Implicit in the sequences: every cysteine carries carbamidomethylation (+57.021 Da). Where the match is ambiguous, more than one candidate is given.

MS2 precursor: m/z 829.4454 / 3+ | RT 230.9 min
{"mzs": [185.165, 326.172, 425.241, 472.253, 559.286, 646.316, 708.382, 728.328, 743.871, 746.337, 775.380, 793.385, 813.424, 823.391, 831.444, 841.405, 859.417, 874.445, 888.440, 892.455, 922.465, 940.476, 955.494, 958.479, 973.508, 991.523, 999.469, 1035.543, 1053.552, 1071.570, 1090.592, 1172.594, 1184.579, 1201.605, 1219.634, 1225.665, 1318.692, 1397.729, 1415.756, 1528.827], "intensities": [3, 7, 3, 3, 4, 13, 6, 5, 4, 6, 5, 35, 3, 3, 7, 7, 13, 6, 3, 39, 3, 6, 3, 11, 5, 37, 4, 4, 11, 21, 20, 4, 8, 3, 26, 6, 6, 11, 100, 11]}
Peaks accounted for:
a(2) 185.165
internal PVE 326.172
internal PVEV 425.241
y(4) 472.253
y(5) 559.286
y(6) 646.316
y(13)²⁺ 708.382
y(7)-H2O 775.380
y(7) 793.385
y(8)-H2O 874.445
y(8) 892.455
b(11)-H2O 940.476
b(11) 958.479
y(9)-H2O 973.508
y(9) 991.523
b(12)-H2O 1053.552
b(12) 1071.570
y(10) 1090.592
y(11) 1219.634
y(12) 1318.692
y(13) 1415.756
y(14) 1528.827
Possible peptides:
1. LVSN[+0.9840]GIGSTGALPVEVVVFSSSHTK, probability 0.75

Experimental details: The study covers Homo sapiens and Toxoplasma gondii RH. Conditions of this sample: strain: RH AP2XII-1 mAID / AP2XI-2 mAID; material: infected human foreskin fibroblast cells; genotype: AP2XII-1 and AP2XI-2 conditional double knockdown (auxin-inducible degron); treatment: indole-3-acetic acid (AP2 depletion); time: 48 h; medium: DMEM with 10% fetal bovine serum. The protease used was trypsin. The peptides were measured on Q Exactive HF.